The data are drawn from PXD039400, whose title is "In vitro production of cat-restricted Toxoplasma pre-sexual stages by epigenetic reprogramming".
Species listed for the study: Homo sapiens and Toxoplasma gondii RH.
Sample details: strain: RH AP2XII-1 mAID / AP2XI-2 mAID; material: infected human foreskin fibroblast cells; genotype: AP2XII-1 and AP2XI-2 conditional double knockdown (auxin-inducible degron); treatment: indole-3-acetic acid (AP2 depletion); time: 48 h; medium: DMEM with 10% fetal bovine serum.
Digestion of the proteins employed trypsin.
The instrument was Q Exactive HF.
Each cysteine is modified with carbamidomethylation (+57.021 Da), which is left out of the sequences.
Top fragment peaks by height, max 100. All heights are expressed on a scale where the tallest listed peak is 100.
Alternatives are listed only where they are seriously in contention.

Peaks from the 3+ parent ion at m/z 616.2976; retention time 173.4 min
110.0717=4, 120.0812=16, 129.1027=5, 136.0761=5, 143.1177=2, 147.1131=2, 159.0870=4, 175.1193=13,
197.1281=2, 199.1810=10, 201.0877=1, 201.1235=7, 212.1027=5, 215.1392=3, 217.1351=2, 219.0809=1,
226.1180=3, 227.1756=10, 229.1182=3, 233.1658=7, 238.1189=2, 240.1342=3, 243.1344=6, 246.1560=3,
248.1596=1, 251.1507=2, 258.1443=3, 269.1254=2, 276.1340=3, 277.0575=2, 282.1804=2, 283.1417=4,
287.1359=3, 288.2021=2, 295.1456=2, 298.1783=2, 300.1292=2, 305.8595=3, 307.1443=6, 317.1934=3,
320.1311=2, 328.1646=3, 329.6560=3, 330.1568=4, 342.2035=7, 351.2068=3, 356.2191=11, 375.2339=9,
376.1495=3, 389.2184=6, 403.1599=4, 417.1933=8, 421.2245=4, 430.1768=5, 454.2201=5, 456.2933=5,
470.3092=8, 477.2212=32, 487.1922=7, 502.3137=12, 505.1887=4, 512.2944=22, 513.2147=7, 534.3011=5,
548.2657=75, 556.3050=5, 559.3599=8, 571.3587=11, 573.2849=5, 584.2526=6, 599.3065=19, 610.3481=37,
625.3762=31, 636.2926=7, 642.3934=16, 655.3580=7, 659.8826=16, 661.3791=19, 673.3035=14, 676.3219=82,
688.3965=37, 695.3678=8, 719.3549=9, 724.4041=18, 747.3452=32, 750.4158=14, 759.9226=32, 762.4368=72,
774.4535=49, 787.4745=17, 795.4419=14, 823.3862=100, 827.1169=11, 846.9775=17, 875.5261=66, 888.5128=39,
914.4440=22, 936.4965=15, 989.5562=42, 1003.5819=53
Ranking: {"FLQYETELFQACAAR": 0.99}
Modifications: only the fixed ones | Molecular formula: C83H123N21O25S | Matched intensity: 25% | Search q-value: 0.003 | Measured neutral mass: 1845.871 Da
Annotation: 823.3862 y7; 676.3219 y6; 548.2657 y5; 477.2212 y4; 120.0812 Imm-F; 175.1193 y1; 233.1658 a2; 389.2184 b3; 136.0761 Imm-Y; 317.1934 y3; 246.1560 y2